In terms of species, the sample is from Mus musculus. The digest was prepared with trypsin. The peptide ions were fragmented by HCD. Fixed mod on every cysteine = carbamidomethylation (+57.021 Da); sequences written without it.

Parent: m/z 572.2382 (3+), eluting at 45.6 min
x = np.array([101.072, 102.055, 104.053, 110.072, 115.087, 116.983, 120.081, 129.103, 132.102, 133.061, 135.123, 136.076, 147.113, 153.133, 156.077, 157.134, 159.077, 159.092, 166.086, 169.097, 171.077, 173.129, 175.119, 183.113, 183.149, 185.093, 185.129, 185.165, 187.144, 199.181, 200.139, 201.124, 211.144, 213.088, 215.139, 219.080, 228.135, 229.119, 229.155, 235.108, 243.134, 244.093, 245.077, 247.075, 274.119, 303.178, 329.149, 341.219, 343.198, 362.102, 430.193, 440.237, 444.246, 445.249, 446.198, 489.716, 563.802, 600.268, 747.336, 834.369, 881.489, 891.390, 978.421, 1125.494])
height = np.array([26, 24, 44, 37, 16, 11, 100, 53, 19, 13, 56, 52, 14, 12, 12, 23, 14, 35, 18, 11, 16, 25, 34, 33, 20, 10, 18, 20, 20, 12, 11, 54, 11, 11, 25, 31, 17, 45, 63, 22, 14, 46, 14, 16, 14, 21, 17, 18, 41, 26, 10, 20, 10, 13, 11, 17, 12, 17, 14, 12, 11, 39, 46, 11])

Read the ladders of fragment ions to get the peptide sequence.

The precursor at m/z 572.2382 with charge 3+ has a neutral mass of 1713.693 Da.

y ladder from the C-terminus, baseline water + proton = 19.018:
y1 175.119: +156.101 = R
y2 303.178: +128.059 = Q
y3 440.237: +137.059 = H
y4 600.268: +160.031 = C(+57.02)
y5 747.336: +147.068 = F
y6 834.369: +87.033 = S
y7 891.390: +57.021 = G
y8 978.421: +87.031 = S
y9 1125.494: +147.073 = F
Interval from the last y ion to the full peptide (MH+): 589.21 = a stretch that the mass alone does not identify

So far the sequence reads (589.21 Da)FSGSFCHQR, with masses in place of the unread parts.

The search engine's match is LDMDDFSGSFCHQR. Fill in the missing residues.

- LDMDD: calculated 589.205, observed 589.21
Whole peptide: calculated 1713.688 Da, measured 1713.693.

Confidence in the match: 99%
Annotation: 175.119: y1, 303.178: y2, 440.237: y3, 600.268: y4, 747.336: y5, 834.369: y6, 891.390: y7, 446.198: y7++, 978.421: y8, 489.716: y8++, 1125.494: y9, 229.119: b2, 201.124: a2, 362.102: internal DMD, 101.072: Imm-Q, 104.053: Imm-M, 110.072: Imm-H, 120.081: Imm-F